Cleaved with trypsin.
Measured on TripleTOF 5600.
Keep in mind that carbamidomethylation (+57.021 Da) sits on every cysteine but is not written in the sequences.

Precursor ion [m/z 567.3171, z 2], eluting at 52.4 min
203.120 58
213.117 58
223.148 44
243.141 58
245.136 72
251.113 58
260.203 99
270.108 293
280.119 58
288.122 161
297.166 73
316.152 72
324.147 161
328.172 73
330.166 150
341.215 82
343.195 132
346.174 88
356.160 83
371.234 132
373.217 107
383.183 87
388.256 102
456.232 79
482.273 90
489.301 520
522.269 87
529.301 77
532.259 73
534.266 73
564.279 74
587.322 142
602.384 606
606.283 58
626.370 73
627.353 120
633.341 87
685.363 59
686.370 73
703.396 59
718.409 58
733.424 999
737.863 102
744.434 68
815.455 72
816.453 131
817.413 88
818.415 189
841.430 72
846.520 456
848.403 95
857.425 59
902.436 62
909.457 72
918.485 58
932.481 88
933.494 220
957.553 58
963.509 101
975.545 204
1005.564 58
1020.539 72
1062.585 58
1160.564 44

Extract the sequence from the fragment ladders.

For the precursor at m/z 567.3171 in charge state 2+, the neutral mass is 1132.620 Da.

y ladder, read from the C-terminal end, beginning with water plus a proton (19.018):
y? 388.256: +369.238 = unidentified residues
y? 489.301: +101.045 = T
y? 602.384: +113.083 = L/I
y? 733.424: +131.040 = M
y? 846.520: +113.096 = L/I
y? 975.545: +129.025 = E
y? 1062.585: +87.040 = S
Step from the final y ion to the whole peptide (MH+): 71.04 = A

Reading, N- to C-terminus: ASELMLT{369.238} (unresolved stretches are given as masses). Read L as L or I.

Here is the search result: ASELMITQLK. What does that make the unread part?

QLK accounts for the 369.238 gap (calc. 369.238).
The whole peptide comes to 1132.616 Da, against 1132.620 measured.

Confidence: 0.99
Annotated peaks: [(270.108, "b3-H2O"), (288.122, "b3"), (330.166, "internal SEL"), (343.195, "internal ITQ"), (371.234, "y3-NH3"), (388.256, "y3"), (489.301, "y4"), (602.384, "y5"), (733.424, "y6"), (846.520, "y7"), (957.553, "y8-H2O"), (975.545, "y8"), (1062.585, "y9")]